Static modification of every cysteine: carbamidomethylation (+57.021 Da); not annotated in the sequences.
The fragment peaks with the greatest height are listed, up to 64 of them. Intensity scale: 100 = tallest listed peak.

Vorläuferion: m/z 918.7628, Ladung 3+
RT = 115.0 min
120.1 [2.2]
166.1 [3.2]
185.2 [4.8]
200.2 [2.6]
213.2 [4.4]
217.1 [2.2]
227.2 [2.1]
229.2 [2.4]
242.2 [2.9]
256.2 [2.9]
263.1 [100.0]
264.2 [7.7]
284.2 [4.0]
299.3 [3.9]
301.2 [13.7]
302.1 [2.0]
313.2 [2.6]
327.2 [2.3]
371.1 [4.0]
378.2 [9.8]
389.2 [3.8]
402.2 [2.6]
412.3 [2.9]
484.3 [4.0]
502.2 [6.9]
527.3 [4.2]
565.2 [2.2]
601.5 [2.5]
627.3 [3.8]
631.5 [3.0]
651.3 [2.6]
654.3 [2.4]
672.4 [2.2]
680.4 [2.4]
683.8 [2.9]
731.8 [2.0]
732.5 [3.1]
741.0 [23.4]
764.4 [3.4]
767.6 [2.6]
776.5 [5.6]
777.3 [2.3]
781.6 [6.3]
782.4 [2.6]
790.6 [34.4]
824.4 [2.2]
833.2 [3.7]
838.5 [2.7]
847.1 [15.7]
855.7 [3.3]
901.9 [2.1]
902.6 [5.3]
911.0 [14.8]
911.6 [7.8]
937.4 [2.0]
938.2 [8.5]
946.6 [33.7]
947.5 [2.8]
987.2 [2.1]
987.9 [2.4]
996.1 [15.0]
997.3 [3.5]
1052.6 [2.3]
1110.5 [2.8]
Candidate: YHTDDNNHQGALNVIQAVLDGTDPF
How sure: 0.99
Alternative assignments: none
Elemental formula: C119H176N34O42
Monoisotopic mass: 2753.2681 Da
Intensity explained: 63%
Cleavages seen: 13 of 24
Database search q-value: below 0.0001
Order taken from the database: Y1-H2, D4-L12, D20-T22
Peak assignments: 120.1 [Imm-F] | 166.1 [y1] | 263.1 [y2] | 301.2 [b2] | 378.2 [y3] | 402.2 [b3] | 651.3 [y6] | 683.8 [b12(2+)] | 741.0 [b13(2+)] | 764.4 [y7] | 790.6 [b14(2+)] | 847.1 [b15(2+)] | 911.0 [b16(2+)] | 946.6 [b17(2+)] | 996.1 [b18(2+) or y19-H2O(2+)] | 1052.6 [b19(2+)]

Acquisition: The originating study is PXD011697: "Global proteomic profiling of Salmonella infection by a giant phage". Sample conditions: organism: Salmonella enterica serovar Typhimurium; material: cells; medium: M9CA medium with glucose. The peptides result from digestion with trypsin. Spectrometer: Orbitrap Fusion Lumos. MS2 resolution: low (0.5 m/z tolerance).